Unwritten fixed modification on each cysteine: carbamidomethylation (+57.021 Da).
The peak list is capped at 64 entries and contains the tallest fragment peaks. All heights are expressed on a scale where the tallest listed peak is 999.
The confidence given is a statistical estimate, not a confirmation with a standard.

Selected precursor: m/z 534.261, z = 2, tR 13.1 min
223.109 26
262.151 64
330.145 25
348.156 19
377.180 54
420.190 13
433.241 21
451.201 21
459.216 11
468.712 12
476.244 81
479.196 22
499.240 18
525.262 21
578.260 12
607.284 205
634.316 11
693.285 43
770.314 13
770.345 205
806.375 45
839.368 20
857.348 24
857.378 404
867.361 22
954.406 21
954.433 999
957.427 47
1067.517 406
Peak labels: 262.15 y2, 330.15 internal PSY-H2O, 348.16 internal PSY, 377.18 y3, 420.19 y7-H2O^2, 459.22 y4-NH3, 468.71 y8-H2O^2, 476.24 y4, 479.20 internal PSYM, 525.26 parent-H2O^2, 578.26 internal PSYMV, 607.28 y5, 693.29 internal PSYMVD, 770.35 y6, 806.38 b7, 839.37 y7-H2O, 857.38 y7, 954.43 y8, 1067.52 parent
Best candidate: IPSYMVDSR, probability 0.99
PTMs: none; Elemental formula: C46H74N12O15S; Monoisotopic mass: 1066.5117 Da; Explained intensity: 92%; Bonds covered: 7 of 8; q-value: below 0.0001; Protein match: AsmA-like C-terminal domain-containing protein (Amuc_1639, B2UM15); Protein positions: 446-454; Precursor neutral mass: 1066.507 Da

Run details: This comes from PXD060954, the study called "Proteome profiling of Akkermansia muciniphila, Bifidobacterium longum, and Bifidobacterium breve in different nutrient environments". The sample derives from Akkermansia muciniphila ATCC BAA-835. The sample was digested using trypsin. The spectra were recorded on timsTOF Pro.